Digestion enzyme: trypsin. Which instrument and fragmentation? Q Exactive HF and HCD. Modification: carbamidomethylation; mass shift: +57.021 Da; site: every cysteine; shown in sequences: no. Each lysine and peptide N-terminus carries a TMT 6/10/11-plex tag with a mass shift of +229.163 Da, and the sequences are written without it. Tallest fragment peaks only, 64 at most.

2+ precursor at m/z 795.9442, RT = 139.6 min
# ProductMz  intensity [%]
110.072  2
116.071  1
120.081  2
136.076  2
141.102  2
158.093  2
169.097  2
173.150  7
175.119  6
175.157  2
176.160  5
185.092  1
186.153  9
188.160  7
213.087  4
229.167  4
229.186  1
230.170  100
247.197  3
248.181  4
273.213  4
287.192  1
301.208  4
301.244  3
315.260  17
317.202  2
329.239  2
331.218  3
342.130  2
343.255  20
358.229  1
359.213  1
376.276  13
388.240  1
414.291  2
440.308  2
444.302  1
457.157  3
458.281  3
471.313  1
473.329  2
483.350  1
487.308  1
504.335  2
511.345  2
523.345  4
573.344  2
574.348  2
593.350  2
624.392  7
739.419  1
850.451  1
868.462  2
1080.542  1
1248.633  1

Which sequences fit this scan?
LPAPDEDTFK [almost certain]

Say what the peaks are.
F immonium 120.08
intact tag 230.17
a1 315.26
PDE internal 342.13
b1 343.26
y1 376.28
b2 440.31
PDED internal 457.16
a3 483.35
b3 511.35
y2 523.35
y3 624.39
y4 739.42
y5-H2O 850.45
y5 868.46
y7 1080.54
y9 1248.63

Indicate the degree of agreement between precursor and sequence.
Using the theoretical m/z of 795.9426, one obtains an error of +2.0 ppm.

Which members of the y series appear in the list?
y1, y2, y3, y4, y5, y7 and y9.